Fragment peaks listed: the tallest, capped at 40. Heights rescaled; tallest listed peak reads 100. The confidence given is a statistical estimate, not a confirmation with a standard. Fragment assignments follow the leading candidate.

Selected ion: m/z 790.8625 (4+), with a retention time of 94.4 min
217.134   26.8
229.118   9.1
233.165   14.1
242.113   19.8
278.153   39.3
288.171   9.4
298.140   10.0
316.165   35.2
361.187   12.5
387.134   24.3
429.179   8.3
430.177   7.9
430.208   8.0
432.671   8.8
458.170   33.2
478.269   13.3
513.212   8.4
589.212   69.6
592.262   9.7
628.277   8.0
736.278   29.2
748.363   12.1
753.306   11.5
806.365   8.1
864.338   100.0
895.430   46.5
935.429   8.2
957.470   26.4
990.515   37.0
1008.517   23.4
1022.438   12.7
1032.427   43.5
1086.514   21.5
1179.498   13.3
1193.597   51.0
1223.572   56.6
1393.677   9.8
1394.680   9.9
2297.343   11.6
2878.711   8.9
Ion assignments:
278.153  y2 +MK
478.269  y4 +SI
957.470  y8
1086.514  y9 +E
1223.572  y10 +H
1393.677  y12 +GI
387.134  b3 +C[+57.0215]PE
458.170  b4 +A
589.212  b5 +M
736.278  b6 +F
864.338  b7 +Q
1032.427  b9 +PA
1179.498  b10 +F
430.177  a4
298.140  internal PEA
316.165  internal PAF
429.179  internal PEAM
1394.680  y12 M+1
Best candidate: C[+57.0215]PEAMFQPAFLGMESAGIHETTYNSIMK
Confidence: 90%
Modified residues: carbamidomethylation on C1 | Chemical formula: C138H210N34O43S4 | Calculated monoisotopic mass: 3159.4174 Da | Intensity explained: 60% | Order taken from the database: C1-E3, P8-A9, L11-A16, G17-I18, T21-N24, S25-I26, M27-K28

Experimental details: Digestion: trypsin. What were the spectra measured on? Q Exactive.